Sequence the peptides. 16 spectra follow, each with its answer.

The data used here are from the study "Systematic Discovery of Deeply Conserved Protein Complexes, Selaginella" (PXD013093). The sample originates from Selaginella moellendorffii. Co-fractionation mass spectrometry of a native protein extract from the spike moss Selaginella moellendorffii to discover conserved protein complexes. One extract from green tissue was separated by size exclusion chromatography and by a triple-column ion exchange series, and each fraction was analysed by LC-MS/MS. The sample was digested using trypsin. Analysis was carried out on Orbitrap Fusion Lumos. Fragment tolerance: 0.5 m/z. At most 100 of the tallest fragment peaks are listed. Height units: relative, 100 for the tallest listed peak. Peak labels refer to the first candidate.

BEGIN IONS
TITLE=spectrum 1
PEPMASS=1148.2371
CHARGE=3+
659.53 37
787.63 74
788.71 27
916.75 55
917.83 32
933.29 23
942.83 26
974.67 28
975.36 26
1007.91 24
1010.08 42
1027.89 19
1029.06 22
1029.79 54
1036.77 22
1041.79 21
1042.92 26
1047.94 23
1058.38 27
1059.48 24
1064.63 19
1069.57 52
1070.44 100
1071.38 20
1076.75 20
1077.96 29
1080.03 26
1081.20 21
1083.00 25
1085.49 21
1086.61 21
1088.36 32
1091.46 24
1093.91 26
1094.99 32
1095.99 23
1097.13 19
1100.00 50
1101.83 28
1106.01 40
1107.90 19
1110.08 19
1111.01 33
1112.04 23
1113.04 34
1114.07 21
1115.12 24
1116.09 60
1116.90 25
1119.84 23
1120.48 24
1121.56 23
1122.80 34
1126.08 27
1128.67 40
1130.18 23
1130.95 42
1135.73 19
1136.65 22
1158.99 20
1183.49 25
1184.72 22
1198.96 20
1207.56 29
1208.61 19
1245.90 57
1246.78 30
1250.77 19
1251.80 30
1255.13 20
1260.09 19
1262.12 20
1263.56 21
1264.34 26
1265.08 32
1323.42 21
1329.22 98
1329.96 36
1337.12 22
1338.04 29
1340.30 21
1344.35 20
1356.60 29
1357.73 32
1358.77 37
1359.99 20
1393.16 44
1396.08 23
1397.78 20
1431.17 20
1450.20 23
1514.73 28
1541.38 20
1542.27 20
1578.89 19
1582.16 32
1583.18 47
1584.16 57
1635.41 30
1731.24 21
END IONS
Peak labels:
- y5, 659.53
- y7, 787.63
- y7 iso1, 788.71
- y8, 916.75
- y8 iso1, 917.83
- b8, 942.83
- b18++, 1007.91
- y9, 1029.79
- b20++, 1100.00
- y30+++, 1111.01
- b22-H2O++, 1198.96
- y11, 1245.90
- y11 iso1, 1246.78
- b23++, 1264.34
- y12, 1358.77
- b26++, 1393.16
- b27++, 1450.20
Sequence: IQKEEGQEPDAFELTVAQALSELEGANQELR
Confidence in the match: 90%
Precursor error: -0.1 ppm | Cleavages seen: 10 of 30

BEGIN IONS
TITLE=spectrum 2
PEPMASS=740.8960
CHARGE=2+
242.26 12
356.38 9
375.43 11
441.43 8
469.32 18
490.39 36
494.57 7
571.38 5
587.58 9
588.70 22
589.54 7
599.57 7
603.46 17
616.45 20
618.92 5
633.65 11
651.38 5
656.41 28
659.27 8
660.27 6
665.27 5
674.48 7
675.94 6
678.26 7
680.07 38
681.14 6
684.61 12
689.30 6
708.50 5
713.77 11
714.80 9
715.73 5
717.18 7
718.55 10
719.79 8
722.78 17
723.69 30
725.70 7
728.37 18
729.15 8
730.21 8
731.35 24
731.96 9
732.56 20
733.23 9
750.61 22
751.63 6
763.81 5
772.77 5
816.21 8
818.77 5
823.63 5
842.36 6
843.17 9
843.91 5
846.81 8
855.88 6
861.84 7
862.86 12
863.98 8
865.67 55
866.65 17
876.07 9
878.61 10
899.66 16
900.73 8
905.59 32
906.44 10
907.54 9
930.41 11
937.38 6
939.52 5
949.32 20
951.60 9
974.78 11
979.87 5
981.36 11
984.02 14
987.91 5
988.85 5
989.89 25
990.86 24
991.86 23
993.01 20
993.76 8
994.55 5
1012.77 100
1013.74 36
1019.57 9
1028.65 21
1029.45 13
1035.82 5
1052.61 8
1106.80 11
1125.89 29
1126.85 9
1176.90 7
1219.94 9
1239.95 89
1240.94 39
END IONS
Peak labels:
- b2, 242.26
- b3, 356.38
- y3, 375.43
- a4, 441.43
- b4, 469.32
- y4, 490.39
- b5-NH3, 599.57
- y5, 603.46
- b5, 616.45
- y11++, 684.61
- prec-H2O++, 731.96
- y6, 750.61
- y6 iso1, 751.63
- y7, 865.67
- y7 iso1, 866.65
- b7, 878.61
- b8-NH3, 974.78
- y8, 1012.77
- y8 iso1, 1013.74
- b9, 1106.80
- y9, 1125.89
- y9 iso1, 1126.85
- b10, 1219.94
- y10, 1239.95
- y10 iso1, 1240.94
Sequence: LQNLFDFIDLSR
Confidence in the match: 99%
Precursor error: +3.6 ppm | Cleavages seen: 10 of 11

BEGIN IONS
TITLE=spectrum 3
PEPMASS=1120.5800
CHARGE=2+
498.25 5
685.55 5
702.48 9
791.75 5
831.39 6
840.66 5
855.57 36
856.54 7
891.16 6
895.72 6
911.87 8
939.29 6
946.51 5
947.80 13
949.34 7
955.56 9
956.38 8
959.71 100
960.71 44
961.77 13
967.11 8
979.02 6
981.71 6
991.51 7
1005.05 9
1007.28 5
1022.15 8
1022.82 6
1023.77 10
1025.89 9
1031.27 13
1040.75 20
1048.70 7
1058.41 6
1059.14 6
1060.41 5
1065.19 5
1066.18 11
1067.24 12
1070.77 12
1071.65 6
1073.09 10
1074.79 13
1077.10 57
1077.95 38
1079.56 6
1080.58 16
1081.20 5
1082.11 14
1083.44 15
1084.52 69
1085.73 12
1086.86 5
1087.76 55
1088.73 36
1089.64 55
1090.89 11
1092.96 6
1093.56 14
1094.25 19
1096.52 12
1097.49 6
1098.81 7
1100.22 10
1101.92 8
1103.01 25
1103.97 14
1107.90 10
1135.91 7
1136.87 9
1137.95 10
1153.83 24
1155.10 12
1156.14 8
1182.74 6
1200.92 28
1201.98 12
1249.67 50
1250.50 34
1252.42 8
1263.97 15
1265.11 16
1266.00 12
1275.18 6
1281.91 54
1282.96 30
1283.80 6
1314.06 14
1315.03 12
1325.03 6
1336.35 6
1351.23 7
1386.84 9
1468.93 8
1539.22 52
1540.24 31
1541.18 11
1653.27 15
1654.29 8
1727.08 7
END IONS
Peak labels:
- b6-NH3, 685.55
- b6, 702.48
- y15++, 891.16
- y8, 959.71
- y8 iso1, 960.71
- b9-H2O, 1022.82
- b9-NH3, 1023.77
- b9, 1040.75
- y9, 1087.76
- y9 iso1, 1088.73
- b10-H2O, 1135.91
- b10-NH3, 1136.87
- b10, 1153.83
- y10-H2O, 1182.74
- y10, 1200.92
- y10 iso1, 1201.98
- b11, 1281.91
- b11 iso1, 1282.96
- y11, 1314.06
- y11 iso1, 1315.03
- y13, 1539.22
- y13 iso1, 1540.24
Sequence: TMVQQNPQLLQPM[+15.9949]LQELGR
Confidence in the match: 90%
Precursor error: +0.1 ppm | Cleavages seen: 6 of 18

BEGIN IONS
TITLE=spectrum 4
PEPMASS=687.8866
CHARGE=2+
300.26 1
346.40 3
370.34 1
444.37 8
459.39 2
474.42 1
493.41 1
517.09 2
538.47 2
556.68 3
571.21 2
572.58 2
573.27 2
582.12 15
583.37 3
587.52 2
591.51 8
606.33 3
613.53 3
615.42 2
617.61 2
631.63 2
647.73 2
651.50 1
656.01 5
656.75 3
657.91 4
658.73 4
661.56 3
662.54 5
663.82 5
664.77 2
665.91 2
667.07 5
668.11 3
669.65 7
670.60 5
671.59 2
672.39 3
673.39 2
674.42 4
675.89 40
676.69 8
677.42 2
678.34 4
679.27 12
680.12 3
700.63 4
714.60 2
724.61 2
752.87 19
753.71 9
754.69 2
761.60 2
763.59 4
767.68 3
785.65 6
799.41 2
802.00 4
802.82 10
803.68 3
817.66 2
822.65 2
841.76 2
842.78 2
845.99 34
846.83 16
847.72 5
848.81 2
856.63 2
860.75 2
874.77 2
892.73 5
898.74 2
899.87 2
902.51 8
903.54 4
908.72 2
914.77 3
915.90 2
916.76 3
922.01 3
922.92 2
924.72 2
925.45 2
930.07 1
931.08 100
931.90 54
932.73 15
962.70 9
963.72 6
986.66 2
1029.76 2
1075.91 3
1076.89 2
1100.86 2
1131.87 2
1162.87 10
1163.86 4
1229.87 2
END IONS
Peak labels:
- y4, 346.40
- y12++, 582.12
- y10, 962.70
- y10 iso1, 963.72
- b10, 1029.76
- y12, 1162.87
- y12 iso1, 1163.86
Sequence: LVSLDM[+15.9949]GALIAGAK
Confidence in the match: 90%
Precursor error: -0.1 ppm | Cleavages seen: 3 of 13

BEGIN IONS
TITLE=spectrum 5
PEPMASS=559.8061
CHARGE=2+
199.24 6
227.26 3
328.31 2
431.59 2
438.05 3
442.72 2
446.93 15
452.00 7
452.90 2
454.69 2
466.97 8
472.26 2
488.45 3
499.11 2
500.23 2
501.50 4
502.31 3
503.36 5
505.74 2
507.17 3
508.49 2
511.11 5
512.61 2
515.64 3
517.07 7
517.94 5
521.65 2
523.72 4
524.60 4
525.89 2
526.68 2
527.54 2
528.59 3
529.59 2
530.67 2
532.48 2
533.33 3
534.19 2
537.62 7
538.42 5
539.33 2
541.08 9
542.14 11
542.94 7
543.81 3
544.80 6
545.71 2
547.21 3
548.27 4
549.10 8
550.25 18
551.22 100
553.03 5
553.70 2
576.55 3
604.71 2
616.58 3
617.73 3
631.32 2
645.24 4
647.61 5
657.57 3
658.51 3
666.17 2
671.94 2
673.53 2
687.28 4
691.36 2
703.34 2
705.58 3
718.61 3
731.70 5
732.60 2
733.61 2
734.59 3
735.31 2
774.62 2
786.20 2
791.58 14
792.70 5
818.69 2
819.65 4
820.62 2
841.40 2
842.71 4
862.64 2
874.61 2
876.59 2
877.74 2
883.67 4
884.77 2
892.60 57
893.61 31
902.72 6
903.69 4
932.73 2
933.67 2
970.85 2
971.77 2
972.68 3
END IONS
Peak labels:
- a2, 199.24
- b2, 227.26
- b3, 328.31
- y9++, 446.93
- prec-H2O++, 551.22
- y5, 576.55
- y6, 647.61
- b7, 658.51
- y7, 734.59
- y8, 791.58
- y8 iso1, 792.70
- y9, 892.60
- y9 iso1, 893.61
- b10, 972.68
Sequence: LITGSADQSVK
Confidence in the match: 99%
Precursor error: -0.2 ppm | Cleavages seen: 7 of 10

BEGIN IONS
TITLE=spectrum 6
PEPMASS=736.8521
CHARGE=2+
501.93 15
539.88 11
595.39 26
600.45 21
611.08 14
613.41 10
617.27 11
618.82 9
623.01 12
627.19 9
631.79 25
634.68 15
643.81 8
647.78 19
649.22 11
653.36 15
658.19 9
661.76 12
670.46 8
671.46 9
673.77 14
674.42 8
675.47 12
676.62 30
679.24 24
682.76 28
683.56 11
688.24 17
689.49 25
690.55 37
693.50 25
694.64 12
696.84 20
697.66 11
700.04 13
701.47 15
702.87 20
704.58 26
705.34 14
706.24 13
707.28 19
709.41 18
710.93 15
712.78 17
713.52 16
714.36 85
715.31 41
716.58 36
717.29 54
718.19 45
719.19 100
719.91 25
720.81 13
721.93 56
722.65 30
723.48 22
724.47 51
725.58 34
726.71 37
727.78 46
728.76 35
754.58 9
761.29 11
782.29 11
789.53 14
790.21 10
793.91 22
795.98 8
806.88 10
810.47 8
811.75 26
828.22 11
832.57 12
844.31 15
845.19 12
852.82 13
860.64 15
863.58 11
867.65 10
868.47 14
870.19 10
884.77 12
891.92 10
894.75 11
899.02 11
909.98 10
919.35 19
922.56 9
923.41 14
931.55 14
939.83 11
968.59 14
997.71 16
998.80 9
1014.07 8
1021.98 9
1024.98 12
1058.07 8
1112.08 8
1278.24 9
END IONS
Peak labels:
- b6, 613.41
- b7, 670.46
- y7, 690.55
- prec-H2O++, 727.78
- y9, 860.64
- b10, 968.59
- y10, 997.71
- y10 iso1, 998.80
Sequence: ASDTTHGLGQAASEK
Confidence in the match: 90%
Precursor error: -0.4 ppm | Cleavages seen: 5 of 14

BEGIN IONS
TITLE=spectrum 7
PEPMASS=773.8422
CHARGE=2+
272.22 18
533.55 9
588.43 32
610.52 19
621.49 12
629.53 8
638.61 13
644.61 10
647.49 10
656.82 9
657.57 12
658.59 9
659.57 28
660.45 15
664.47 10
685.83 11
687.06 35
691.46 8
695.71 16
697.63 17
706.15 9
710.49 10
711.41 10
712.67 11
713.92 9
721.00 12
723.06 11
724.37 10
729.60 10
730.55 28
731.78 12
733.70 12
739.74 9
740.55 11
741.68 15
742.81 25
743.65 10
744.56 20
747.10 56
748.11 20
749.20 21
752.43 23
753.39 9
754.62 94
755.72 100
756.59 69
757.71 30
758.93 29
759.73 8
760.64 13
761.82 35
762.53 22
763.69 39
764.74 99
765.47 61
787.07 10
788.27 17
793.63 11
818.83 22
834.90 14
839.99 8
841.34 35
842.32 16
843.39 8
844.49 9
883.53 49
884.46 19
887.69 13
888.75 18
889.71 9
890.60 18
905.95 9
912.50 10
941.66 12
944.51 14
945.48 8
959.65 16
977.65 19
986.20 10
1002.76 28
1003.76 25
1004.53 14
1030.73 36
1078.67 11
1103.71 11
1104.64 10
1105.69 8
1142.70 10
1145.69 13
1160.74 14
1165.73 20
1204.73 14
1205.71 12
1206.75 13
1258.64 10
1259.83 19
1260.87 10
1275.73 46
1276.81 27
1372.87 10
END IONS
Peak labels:
- y5, 610.52
- b6-NH3, 647.49
- b6, 664.47
- y12++, 687.06
- y6, 697.63
- y7, 754.62
- prec-H2O++, 764.74
- b7, 793.63
- y8, 883.53
- y8 iso1, 884.46
- y9, 1030.73
- y10, 1145.69
- y11, 1259.83
- y11 iso1, 1260.87
- y12 or b13, 1372.87
Sequence: SSLNDFEGSSNAYR
Confidence in the match: 99%
Precursor error: +0.2 ppm | Cleavages seen: 8 of 13

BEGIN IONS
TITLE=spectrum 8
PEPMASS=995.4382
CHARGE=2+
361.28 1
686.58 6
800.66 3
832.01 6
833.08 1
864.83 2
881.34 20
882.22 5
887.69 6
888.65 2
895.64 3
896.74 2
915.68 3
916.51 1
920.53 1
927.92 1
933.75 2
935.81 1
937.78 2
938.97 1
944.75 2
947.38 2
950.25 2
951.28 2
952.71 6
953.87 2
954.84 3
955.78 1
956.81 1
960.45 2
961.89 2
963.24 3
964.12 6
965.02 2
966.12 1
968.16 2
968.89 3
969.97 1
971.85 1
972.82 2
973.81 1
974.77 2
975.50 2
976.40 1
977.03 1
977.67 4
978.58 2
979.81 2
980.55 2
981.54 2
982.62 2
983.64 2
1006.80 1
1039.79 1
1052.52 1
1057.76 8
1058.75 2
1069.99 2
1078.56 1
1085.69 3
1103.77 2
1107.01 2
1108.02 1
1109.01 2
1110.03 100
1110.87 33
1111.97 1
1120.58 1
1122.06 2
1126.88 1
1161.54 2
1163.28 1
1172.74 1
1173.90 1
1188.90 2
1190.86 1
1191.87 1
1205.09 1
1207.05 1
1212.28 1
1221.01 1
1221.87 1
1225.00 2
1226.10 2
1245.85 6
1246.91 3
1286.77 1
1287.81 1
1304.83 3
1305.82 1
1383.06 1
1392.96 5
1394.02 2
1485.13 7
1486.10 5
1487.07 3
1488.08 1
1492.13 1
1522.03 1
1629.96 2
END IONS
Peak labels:
- y6, 686.58
- y7, 800.66
- y8, 887.69
- y8 iso1, 888.65
- b8-H2O, 915.68
- b8-H2O iso1, 916.51
- y10, 1057.76
- y10 iso1, 1058.75
- b10-H2O, 1085.69
- b10, 1103.77
- y12, 1245.85
- y12 iso1, 1246.91
- b12, 1304.83
- b12 iso1, 1305.82
- y13, 1392.96
- y13 iso1, 1394.02
- b15, 1629.96
Sequence: YGM[+15.9949]TEFGMGLSNPLDGER
Confidence in the match: 90%
Precursor error: +0.5 ppm | Cleavages seen: 7 of 17

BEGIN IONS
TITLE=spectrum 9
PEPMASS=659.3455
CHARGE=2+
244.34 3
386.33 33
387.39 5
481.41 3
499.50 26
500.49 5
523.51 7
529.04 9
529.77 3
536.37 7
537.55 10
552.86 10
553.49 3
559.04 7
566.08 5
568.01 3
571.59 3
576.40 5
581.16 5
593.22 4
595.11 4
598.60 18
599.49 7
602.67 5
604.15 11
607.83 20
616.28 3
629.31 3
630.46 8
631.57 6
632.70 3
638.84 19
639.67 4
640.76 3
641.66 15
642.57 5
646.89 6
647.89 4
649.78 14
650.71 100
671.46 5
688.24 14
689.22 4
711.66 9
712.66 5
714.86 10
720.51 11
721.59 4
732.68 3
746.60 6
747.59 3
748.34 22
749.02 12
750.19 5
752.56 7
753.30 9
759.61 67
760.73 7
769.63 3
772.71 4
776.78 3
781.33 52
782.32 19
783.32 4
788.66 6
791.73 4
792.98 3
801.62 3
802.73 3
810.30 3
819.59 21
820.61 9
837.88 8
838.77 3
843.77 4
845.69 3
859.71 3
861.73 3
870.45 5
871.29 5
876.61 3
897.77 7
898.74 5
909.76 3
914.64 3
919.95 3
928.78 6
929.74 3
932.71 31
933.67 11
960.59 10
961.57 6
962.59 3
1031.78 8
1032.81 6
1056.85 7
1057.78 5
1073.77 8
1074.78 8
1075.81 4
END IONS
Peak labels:
- y4, 386.33
- y4 iso1, 387.39
- y5, 499.50
- y5 iso1, 500.49
- b5, 536.37
- y6, 598.60
- y6 iso1, 599.49
- prec-H2O++, 650.71
- y7, 711.66
- y7 iso1, 712.66
- b7, 720.51
- b7 iso1, 721.59
- b8-H2O, 801.62
- b8, 819.59
- b8 iso1, 820.61
- y9, 897.77
- b9-H2O, 914.64
- b9, 932.71
- b9 iso1, 933.67
Sequence: AEGYDALVIPGGR
Confidence in the match: 99%
Precursor error: +3.0 ppm | Cleavages seen: 6 of 12

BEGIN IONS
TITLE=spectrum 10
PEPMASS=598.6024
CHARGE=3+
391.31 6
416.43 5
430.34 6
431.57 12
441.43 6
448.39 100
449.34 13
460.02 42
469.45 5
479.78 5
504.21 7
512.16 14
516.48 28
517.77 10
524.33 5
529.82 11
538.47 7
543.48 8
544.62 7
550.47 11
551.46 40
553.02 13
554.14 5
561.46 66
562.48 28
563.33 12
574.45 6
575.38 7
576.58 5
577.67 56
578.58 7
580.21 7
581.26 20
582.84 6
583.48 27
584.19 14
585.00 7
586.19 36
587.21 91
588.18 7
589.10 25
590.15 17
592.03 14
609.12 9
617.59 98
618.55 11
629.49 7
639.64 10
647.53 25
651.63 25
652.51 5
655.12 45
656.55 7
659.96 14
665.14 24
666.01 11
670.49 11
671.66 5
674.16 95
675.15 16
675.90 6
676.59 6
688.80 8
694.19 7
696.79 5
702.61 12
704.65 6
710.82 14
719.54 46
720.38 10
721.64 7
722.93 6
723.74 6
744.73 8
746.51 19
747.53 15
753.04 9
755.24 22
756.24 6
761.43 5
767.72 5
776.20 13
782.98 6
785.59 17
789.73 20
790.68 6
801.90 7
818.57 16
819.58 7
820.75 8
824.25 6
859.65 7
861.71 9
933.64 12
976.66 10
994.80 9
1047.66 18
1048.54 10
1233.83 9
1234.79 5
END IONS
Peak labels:
- y3, 391.31
- y4-H2O, 430.34
- y7++, 431.57
- b4, 441.43
- y4, 448.39
- y4 iso1, 449.34
- b9++, 524.33
- y9++, 538.47
- y5-H2O, 543.48
- y5, 561.46
- y5 iso1, 562.48
- b10++, 617.59
- b11-H2O++, 665.14
- b11++, 674.16
- b12++, 702.61
- b6, 719.54
- b6 iso1, 720.38
- b13++, 753.04
- b7, 818.57
- b7 iso1, 819.58
- y7, 861.71
- b8, 933.64
- y8, 976.66
- b9, 1047.66
- b9 iso1, 1048.54
- b10, 1233.83
- b10 iso1, 1234.79
Sequence: HMTAYDVDNWLGTDR
Confidence in the match: 99%
Precursor error: +0.8 ppm | Cleavages seen: 9 of 14

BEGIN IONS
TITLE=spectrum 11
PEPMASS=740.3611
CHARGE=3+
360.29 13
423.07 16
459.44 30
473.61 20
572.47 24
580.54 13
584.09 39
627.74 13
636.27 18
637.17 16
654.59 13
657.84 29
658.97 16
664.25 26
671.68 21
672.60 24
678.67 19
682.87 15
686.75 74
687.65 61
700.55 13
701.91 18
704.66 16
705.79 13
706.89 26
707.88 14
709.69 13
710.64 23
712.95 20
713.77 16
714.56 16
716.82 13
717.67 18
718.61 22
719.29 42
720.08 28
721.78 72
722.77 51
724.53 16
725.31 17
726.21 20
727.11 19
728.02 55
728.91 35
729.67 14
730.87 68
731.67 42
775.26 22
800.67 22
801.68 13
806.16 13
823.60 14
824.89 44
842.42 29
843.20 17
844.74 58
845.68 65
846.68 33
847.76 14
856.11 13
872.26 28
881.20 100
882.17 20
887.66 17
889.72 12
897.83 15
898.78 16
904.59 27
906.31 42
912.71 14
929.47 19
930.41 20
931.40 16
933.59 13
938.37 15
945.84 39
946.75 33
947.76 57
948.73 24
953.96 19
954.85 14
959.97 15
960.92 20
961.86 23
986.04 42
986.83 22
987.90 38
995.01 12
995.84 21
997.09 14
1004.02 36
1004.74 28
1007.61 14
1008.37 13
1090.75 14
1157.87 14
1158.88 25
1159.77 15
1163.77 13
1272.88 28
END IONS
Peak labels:
- b3, 360.29
- b4, 459.44
- b11++ or y4, 572.47
- b13++ or y12++, 710.64
- b15++, 824.89
- y15++, 881.20
- b16++, 906.31
- y7-H2O, 929.47
- y16++ or y7-NH3, 930.41
- y17++, 1004.02
Sequence: LVFVPENGEASEFEVYDFK
Confidence in the match: 90%
Precursor error: +6.5 ppm | Cleavages seen: 5 of 18

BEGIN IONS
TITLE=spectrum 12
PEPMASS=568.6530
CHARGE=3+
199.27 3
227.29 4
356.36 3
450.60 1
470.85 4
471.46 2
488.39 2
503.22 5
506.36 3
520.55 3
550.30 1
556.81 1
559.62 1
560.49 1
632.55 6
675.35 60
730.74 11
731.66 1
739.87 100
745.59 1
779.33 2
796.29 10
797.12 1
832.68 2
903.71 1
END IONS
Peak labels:
- a2, 199.27
- b2, 227.29
- b3, 356.36
- y8++, 470.85
- b10-H2O++, 503.22
- y9++, 520.55
- y12++, 675.35
- y13-H2O++ or y13-NH3++, 730.74
- y13++, 739.87
- y14++, 796.29
Sequence: LLEPVLVGDSQLQHR
Confidence in the match: 90%
Precursor error: +0.3 ppm | Cleavages seen: 5 of 14

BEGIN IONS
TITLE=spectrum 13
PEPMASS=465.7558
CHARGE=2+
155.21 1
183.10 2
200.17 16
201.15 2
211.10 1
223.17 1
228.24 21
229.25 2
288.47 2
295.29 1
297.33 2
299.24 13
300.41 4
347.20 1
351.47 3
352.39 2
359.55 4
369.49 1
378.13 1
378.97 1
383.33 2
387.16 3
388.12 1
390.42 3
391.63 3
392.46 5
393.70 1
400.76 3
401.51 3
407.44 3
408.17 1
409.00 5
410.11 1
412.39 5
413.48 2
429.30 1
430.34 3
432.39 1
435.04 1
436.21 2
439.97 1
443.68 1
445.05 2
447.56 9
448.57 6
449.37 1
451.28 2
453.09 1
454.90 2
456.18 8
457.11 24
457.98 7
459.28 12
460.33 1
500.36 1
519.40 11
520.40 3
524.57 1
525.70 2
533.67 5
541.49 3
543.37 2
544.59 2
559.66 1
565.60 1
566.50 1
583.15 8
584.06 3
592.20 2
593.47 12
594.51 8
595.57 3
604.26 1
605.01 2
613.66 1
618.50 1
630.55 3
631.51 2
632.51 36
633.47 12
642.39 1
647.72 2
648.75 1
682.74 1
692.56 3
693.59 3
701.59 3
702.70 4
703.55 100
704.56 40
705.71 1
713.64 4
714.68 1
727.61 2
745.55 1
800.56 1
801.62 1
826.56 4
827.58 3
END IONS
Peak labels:
- a2, 200.17
- b2, 228.24
- b3, 299.24
- y3, 390.42
- y7++, 409.00
- b4, 412.39
- b4 iso1, 413.48
- prec-H2O++, 457.11
- y4, 519.40
- y4 iso1, 520.40
- b5, 541.49
- y5, 632.51
- y5 iso1, 633.47
- y6, 703.55
- y6 iso1, 704.56
Sequence: NLALEWGK
Confidence in the match: 99%
Precursor error: -0.0 ppm | Cleavages seen: 5 of 7

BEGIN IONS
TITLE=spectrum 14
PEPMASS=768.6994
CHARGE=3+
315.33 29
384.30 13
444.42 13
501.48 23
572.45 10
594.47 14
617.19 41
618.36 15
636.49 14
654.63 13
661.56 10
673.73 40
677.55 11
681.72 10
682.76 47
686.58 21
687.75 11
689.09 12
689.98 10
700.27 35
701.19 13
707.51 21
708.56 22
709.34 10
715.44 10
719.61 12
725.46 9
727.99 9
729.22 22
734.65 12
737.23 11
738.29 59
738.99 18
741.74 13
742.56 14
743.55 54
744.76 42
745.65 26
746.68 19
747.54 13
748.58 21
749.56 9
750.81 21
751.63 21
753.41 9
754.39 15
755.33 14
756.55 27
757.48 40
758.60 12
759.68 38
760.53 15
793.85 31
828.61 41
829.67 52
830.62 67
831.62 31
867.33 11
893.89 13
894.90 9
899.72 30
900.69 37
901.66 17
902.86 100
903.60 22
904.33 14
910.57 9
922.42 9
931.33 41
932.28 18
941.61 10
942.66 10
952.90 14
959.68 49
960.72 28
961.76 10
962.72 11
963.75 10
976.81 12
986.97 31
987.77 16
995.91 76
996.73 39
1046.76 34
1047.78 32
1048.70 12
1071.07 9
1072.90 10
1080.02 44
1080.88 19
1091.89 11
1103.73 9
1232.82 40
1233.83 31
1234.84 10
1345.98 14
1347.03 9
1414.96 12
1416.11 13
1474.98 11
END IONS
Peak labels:
- y3, 315.33
- y4, 444.42
- y5, 501.48
- y6, 572.45
- b6, 594.47
- b12++, 617.19
- b13++, 673.73
- y7, 686.58
- y7 iso1, 687.75
- b14-H2O++, 729.22
- b14++, 738.29
- b7, 741.74
- y8, 743.55
- y9, 830.62
- y9 iso1, 831.62
- b17++, 867.33
- b18++, 902.86
- b19++, 931.33
- y10-H2O, 941.61
- y10-NH3, 942.66
- y10, 959.68
- y10 iso1, 960.72
- b20++, 995.91
- b10, 1046.76
- b11, 1103.73
- b12, 1232.82
- b12 iso1, 1233.83
- b14, 1474.98
Sequence: LGVNPIM[+15.9949]M[+15.9949]SAGELESGNAGEPAK
Confidence in the match: 99%
Precursor error: -0.4 ppm | Cleavages seen: 13 of 22

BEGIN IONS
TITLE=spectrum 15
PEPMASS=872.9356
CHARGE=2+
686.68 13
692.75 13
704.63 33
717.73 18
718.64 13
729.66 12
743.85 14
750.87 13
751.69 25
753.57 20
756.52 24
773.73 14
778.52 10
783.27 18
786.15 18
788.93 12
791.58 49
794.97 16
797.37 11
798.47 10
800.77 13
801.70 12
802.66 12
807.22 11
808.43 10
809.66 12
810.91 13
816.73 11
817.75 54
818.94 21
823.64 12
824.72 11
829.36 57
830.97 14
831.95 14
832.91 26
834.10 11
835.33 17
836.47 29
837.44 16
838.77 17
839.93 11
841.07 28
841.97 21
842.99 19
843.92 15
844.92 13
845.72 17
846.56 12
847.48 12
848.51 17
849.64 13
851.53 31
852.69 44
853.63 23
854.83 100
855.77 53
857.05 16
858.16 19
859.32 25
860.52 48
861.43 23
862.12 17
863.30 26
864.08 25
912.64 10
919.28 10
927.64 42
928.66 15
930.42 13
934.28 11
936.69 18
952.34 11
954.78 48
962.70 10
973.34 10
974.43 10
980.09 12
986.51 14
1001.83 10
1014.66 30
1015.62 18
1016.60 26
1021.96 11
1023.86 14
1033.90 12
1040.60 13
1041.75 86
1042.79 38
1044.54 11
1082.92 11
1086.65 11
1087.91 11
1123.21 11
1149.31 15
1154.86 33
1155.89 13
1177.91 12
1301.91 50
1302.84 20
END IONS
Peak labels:
- y6 or b7, 704.63
- y7 or b8, 791.58
- b9-H2O or y8-H2O, 936.69
- y8, 954.78
- y9, 1041.75
- y9 iso1, 1042.79
- y10, 1154.86
- y10 iso1, 1155.89
- y11, 1301.91
- y11 iso1, 1302.84
Sequence: GVSTVM[+15.9949]ISYSSWNGIK
Confidence in the match: 98%
Precursor error: +3.7 ppm | Cleavages seen: 4 of 15

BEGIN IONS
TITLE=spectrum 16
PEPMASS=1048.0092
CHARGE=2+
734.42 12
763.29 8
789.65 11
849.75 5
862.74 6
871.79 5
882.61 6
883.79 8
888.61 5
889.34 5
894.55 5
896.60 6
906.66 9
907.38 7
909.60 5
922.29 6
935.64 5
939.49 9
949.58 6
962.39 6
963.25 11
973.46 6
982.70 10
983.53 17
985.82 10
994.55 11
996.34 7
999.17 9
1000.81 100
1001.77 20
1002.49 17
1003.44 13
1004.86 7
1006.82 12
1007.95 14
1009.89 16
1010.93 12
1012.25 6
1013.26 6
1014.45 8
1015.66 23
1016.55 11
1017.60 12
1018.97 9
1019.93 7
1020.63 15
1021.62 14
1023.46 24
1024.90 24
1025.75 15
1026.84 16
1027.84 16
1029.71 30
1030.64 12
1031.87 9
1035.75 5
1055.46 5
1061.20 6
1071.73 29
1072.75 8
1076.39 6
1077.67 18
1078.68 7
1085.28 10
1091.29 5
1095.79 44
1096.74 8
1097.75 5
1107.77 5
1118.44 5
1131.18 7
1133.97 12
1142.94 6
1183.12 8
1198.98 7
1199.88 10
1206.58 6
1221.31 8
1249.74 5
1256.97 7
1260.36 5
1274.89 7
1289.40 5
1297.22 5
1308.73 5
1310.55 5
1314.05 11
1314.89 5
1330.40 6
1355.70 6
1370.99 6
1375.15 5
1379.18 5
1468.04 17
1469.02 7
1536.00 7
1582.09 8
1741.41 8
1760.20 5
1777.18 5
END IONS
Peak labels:
- y9, 789.65
- b11, 896.60
- y22++, 906.66
- b12-H2O, 935.64
- y23++, 963.25
- y11-H2O, 982.70
- y11, 1000.81
- y11 iso1, 1001.77
- b13-H2O, 1006.82
- b13, 1024.90
- b13 iso1, 1025.75
- y12, 1071.73
- y12 iso1, 1072.75
- b14-H2O, 1077.67
- b14-H2O iso1, 1078.68
- b14, 1095.79
- b14 iso1, 1096.74
- y13, 1142.94
- y14, 1199.88
- y15, 1256.97
- y16, 1314.05
- y16 iso1, 1314.89
- y17, 1370.99
- y18, 1468.04
- y18 iso1, 1469.02
- b19, 1536.00
- y20, 1582.09
- b22, 1777.18
Sequence: AVIDDGGPGGGGAAPNGGDAGLATK
Confidence in the match: 99%
Precursor error: +2.9 ppm | Cleavages seen: 14 of 24